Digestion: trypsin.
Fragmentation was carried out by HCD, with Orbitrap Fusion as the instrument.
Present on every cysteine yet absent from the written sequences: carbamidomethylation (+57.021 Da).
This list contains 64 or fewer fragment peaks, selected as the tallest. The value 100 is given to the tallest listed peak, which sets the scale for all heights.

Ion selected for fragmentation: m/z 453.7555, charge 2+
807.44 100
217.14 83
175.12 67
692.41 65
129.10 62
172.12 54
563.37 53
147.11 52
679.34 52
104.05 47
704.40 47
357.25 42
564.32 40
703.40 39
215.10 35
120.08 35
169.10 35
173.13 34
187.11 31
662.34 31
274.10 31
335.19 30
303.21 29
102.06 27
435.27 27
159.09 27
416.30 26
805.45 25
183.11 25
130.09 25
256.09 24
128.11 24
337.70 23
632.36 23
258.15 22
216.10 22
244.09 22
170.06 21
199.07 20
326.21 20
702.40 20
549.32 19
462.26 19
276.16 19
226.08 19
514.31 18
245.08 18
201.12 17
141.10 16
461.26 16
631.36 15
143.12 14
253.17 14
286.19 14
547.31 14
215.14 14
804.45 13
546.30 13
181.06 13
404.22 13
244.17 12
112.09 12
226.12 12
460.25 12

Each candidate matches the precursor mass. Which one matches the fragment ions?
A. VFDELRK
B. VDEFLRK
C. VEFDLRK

B
b and y ions that find a matching peak: 5 for A, 8 for B and 5 for C.

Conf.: 99%
Assignments:
- 102.06: imm(E)
- 112.09: imm(R-NH3)
- 120.08: imm(F)
- 129.10: y1-H2O
- 130.09: y1-NH3
- 147.11: y1
- 187.11: a2
- 215.10: b2
- 286.19: y2-NH3
- 303.21: y2
- 337.70: y5-H2O 2+
- 404.22: y6 2+
- 416.30: y3
- 546.30: internal EFLR
- 563.37: y4
- 692.41: y5
- 807.44: y6